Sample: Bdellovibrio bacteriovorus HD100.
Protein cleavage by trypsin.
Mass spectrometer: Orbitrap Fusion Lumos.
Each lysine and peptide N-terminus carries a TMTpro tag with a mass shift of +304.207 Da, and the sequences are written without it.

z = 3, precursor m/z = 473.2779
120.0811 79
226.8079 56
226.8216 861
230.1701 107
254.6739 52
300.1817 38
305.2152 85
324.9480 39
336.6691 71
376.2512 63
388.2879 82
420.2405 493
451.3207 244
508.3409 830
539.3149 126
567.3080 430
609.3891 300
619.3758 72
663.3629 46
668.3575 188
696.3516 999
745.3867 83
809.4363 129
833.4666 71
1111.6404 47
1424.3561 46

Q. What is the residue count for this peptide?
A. Residues: 7.

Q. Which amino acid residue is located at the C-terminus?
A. That is lysine (K).

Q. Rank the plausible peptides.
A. DFELTGK, probability 0.99

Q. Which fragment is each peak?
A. 451.3207: y(1) +K, 508.3409: y(2) +G, 254.6739: y(2)++, 609.3891: y(3) +T, 420.2405: b(1) +D, 567.3080: b(2) +F, 696.3516: b(3) +E, 809.4363: b(4) +L, 539.3149: a(2), 668.3575: a(3), 120.0811: imm. F, 305.2152: intact tag

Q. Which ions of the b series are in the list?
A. b1, b2, b3 and b4.

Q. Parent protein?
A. DUF177 domain-containing protein (Bd2016, Q6MLJ3), residues 82 to 88.

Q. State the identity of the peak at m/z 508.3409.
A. You are looking at y(2) at m/z 508.3409, which corresponds to the last 2 residues (GK), charge 1+.

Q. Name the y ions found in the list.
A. y1, y2 and y3.